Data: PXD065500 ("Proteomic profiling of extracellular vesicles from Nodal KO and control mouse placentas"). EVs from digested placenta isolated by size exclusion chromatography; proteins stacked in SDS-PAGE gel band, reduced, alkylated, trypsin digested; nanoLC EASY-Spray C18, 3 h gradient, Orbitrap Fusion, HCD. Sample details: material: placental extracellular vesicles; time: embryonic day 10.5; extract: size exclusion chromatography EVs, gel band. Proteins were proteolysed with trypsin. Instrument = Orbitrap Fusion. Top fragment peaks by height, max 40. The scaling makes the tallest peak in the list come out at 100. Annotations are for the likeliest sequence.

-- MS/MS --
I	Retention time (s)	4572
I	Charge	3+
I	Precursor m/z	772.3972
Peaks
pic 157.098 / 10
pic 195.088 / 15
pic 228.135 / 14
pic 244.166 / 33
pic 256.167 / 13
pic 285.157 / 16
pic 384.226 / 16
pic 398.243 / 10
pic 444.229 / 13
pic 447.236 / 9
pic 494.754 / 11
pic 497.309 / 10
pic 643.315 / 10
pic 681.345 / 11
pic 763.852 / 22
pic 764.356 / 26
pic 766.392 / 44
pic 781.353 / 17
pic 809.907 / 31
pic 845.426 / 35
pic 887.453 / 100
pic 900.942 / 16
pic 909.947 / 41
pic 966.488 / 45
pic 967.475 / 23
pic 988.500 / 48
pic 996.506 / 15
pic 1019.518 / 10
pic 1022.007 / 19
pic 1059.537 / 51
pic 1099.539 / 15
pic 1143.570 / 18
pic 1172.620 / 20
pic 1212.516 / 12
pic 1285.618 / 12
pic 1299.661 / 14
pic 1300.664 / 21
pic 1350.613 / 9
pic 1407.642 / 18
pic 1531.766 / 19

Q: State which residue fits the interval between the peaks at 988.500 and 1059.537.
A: Difference 71.037, in line with alanine (A) (residue mass 71.037).

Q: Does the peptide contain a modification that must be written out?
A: No modifications to list.

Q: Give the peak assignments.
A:
y7: 887.453
y7 2+: 444.229
y8 +T: 988.500
y8 2+: 494.754
y9 +A: 1059.537
y10 +L: 1172.620
y13 +PDF: 1531.766
y13 2+: 766.392
y14 2+ +S: 809.907
y15 2+ +A: 845.426
y16 2+ +E: 909.947
y17 2+ +L: 966.488
b2 +VG: 157.098
b3 +V: 256.167
b4 +Q: 384.226
b5 +L: 497.309
b10: 996.506
b11 +F: 1143.570
y16-H2O 2+: 900.942
y18-NH3 2+: 1022.007
int VQ: 228.135
int GVQ: 285.157
int GVQL: 398.243

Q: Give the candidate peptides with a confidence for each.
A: VGVQLEASPDFLATPEEKEQK, very high

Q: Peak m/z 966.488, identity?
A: Identity of m/z 966.488: y17 2+ - the last 17 residues (LEASPDFLATPEEKEQK), charge 2+.

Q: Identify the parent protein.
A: Alpha-2-macroglobulin-P (A2m, Q6GQT1), residues 824 to 844.

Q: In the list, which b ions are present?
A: b2, b3, b4, b5, b10 and b11.

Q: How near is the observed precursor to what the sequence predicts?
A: Calculated m/z 772.3970 implies an error of +0.2 ppm.